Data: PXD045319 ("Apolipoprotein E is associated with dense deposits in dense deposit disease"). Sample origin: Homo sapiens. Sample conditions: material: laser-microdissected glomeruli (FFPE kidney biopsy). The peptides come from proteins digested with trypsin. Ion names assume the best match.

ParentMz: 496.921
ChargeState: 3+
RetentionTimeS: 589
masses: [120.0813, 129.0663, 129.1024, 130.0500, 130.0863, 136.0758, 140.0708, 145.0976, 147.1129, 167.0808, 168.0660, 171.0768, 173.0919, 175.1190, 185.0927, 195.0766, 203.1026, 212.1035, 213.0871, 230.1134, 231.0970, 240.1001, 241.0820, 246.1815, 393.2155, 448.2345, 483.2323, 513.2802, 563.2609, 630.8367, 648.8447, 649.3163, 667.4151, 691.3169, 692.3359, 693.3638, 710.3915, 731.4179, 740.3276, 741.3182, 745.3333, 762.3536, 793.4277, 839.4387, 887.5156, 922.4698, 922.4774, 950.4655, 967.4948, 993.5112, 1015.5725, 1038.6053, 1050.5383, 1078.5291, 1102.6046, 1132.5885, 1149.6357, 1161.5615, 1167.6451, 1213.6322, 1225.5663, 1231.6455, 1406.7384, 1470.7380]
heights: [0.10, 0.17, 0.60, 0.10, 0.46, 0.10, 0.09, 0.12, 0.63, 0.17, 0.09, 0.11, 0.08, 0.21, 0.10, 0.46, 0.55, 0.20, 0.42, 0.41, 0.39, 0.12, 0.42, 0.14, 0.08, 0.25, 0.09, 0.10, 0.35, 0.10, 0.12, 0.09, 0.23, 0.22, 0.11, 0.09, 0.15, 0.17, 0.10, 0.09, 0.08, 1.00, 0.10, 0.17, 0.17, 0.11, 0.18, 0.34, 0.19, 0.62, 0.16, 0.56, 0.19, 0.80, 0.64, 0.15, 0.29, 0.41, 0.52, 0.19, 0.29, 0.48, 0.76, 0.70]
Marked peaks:
147.1129,y1 +K
246.1815,y2 +V
393.2155,y3 +M[Oxidation]
731.4179,y6 +PIQ
887.5156,y7 +R
1015.5725,y8 +Q
1102.6046,y9 +S
1231.6455,y10 +E
129.1024,y1-H2O
130.0863,y1-NH3
667.4151,y6-CH4SO
1038.6053,y9-CH4SO
1167.6451,y10-CH4SO
1213.6322,y10-H2O
240.1001,b2-H2O
241.0820,b2-NH3
740.3276,b6-H2O
741.3182,b6-NH3
950.4655,b8-H2O
1078.5291,b9-H2O
1225.5663,b10-H2O
230.1134,a2
Best hit: QEESQRPIQM[Oxidation]VK, confident
Modified residues: oxidation on M10 | Molecular formula: C61H105N19O22S | Monoisotopic mass: 1487.7402 Da | Cleavages seen: 8 of 11 | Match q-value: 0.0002 | Protein match: EH domain-containing protein 3 (EHD3, Q9NZN3) | Location: 399-410